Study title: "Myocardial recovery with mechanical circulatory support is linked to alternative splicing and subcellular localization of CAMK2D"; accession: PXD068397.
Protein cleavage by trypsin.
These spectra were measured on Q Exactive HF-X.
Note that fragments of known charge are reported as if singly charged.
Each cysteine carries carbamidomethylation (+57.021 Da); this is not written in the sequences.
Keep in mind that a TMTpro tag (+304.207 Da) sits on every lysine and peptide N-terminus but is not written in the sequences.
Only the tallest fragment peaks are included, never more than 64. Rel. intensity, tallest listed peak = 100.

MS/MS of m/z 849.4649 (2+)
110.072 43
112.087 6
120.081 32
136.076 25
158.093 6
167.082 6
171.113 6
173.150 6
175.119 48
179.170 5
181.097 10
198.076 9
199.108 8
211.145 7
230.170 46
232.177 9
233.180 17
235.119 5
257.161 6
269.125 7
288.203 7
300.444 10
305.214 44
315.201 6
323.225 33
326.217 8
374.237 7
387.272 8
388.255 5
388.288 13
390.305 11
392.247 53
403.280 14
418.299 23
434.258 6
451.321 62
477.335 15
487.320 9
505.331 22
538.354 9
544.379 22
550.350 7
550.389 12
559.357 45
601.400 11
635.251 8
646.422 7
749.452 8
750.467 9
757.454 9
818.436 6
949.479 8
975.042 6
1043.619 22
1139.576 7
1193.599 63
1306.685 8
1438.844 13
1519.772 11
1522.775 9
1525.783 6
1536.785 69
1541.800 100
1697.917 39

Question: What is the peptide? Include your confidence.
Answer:
- SIPFMGSDVSVVR (prob. 0.99)

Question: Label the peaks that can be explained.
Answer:
112.087 imm. R-NH3
120.081 imm. F
158.093 y1-NH3
175.119 y1
257.161 y2-NH3
305.214 intact tag
392.247 b1
477.335 a2
487.320 b2-H2O
505.331 b2
559.357 y5
635.251 int PFMGSD
749.452 b4
818.436 y8
949.479 y9
1139.576 b8
1193.599 y11
1306.685 y12
1697.917 precursor

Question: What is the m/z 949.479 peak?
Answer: The signal at m/z 949.479 corresponds to y9, namely the last 9 residues (MGSDVSVVR), charge 1+.

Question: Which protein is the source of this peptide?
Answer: Saccharopine dehydrogenase-like oxidoreductase (SCCPDH, Q8NBX0), residues 245 to 257.

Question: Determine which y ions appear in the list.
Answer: y1, y5, y8, y9, y11 and y12.